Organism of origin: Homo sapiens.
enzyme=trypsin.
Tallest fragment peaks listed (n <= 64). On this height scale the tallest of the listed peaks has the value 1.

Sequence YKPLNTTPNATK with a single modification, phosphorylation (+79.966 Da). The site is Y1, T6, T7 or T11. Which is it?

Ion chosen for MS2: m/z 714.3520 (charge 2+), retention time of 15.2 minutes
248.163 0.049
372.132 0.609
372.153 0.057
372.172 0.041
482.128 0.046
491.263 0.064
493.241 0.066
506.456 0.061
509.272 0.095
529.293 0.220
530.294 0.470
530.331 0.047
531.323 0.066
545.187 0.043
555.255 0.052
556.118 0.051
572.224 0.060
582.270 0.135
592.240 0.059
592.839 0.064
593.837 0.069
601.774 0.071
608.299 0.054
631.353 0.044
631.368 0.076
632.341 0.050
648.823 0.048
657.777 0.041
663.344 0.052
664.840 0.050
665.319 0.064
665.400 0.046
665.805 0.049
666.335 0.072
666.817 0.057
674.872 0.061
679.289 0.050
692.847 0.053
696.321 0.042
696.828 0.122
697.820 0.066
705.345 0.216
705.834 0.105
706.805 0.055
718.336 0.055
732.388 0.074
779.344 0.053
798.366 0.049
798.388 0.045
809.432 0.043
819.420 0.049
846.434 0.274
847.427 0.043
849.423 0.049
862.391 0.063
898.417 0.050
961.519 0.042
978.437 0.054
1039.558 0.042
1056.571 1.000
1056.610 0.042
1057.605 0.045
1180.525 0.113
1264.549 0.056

b2 at 372.132, y8 at 846.434 and y10 at 1056.571 can be matched with the modification on Y1, but not with it on T6. Evidence: b2 at 372.132, y8 at 846.434 and y10 at 1056.571. Fits Y1. Does not fit T7. b2 at 372.132, y5 at 530.294 and y10 at 1056.571 can be matched with the modification on Y1, but not with it on T11. The peptide is Y(ph)KPLNTTPNATK, with the modification on Y1.

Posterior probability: 99%
Labelled peaks: 248.163: y2 | 372.132: b2 | 530.294: y5 | 555.255: b9++ | 582.270: b4 | 592.839: y11++ | 631.353: y6 | 679.289: b5-NH3 | 696.321: b5 | 705.345: prec-H2O++ | 705.834: prec-NH3++ | 732.388: y7 | 779.344: b6-H2O | 846.434: y8 | 898.417: b7 | 978.437: b8-NH3 | 1039.558: y10-NH3 | 1056.571: y10 | 1180.525: b10 | 1264.549: b11-NH3